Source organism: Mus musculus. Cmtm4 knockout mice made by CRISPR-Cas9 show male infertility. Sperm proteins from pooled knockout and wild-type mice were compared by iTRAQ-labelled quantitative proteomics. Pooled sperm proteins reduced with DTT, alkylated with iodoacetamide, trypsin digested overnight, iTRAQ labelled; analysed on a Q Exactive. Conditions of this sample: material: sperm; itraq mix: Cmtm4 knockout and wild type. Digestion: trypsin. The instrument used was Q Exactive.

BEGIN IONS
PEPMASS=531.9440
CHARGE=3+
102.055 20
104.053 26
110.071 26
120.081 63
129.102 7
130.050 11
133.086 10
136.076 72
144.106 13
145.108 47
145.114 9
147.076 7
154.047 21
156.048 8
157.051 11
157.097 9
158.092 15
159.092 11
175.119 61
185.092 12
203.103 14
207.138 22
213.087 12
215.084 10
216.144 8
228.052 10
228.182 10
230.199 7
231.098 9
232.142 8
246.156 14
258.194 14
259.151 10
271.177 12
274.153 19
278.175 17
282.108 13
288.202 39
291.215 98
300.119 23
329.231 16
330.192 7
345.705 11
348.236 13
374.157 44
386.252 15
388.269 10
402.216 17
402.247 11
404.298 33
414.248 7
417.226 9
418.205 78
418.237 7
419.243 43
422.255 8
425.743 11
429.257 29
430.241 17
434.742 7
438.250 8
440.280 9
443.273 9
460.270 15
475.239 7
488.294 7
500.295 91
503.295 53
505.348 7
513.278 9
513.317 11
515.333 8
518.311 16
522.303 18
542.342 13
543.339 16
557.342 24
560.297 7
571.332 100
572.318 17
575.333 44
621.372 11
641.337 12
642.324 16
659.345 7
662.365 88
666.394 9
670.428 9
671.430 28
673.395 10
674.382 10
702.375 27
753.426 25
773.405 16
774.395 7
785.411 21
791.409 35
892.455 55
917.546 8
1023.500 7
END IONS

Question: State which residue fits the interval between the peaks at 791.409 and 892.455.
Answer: Gap: 101.046 | Match: threonine (T) | Residue mass: 101.048

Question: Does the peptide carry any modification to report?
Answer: Yes; an iTRAQ 4-plex tag on the N-terminus.

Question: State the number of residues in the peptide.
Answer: The peptide is 13 residues long.

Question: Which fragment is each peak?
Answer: [(175.119, "y1 +R"), (288.202, "y2 +L"), (419.243, "y3 +M"), (518.311, "y4 +V"), (575.333, "y5 +G"), (662.365, "y6 +S"), (791.409, "y7 +E"), (892.455, "y8 +T"), (1023.500, "y9 +M"), (258.194, "b1 +[+144.1021]-L"), (386.252, "b2 +Q"), (500.295, "b3 +N"), (571.332, "b4 +A"), (702.375, "b5 +M"), (158.092, "y1-17"), (271.177, "y2-17"), (402.216, "y3-17"), (773.405, "y7-18"), (785.411, "b6-18"), (230.199, "a1"), (543.339, "a4"), (674.382, "a5"), (102.055, "immonium E"), (104.053, "immonium M"), (145.108, "whole tag")]

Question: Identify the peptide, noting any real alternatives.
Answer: [+144.1021]-LQNAMTESGVMLR, probability 99%

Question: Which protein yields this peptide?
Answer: Large ribosomal subunit protein uL18m (Mrpl18, Q9CQL5), residues 161 to 173.

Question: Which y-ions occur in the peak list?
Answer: y1, y2, y3, y4, y5, y6, y7, y8 and y9.